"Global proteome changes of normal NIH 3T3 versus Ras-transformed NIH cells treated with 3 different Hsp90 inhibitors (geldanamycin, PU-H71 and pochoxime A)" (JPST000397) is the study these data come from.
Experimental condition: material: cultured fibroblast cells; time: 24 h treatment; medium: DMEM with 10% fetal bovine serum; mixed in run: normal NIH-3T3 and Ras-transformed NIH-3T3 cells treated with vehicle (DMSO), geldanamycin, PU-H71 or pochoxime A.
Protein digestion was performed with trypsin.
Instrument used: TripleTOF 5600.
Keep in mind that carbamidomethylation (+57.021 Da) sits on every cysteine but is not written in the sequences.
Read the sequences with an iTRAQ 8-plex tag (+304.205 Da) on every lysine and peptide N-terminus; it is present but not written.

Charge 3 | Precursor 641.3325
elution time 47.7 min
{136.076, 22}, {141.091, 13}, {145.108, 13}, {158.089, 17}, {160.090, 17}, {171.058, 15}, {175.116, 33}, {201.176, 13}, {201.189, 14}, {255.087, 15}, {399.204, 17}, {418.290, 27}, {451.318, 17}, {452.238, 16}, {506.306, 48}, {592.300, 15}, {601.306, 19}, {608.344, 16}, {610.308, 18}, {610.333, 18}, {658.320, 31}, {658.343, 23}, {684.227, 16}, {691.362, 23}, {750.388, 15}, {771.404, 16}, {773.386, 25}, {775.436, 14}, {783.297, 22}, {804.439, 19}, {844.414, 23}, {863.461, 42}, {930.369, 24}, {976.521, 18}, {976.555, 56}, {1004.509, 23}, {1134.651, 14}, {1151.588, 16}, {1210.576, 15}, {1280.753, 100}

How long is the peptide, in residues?
Number of residues: 17.

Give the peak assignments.
y1-NH3+ = 158.089, y3++ = 160.090, y1+ = 175.116, y4-NH3+ = 399.204, y7+ = 601.306, y8+ = 658.320, b4+ = 691.362, y9+ = 771.404, b5+ = 804.439, a7+ = 976.521, b7+ = 1004.509, b8+ = 1151.588

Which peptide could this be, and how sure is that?
AADELEAFLGGGAPGSR 99%

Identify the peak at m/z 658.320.
You are looking at y8+ at m/z 658.320, which corresponds to the last 8 residues (GGGAPGSR), charge 1+.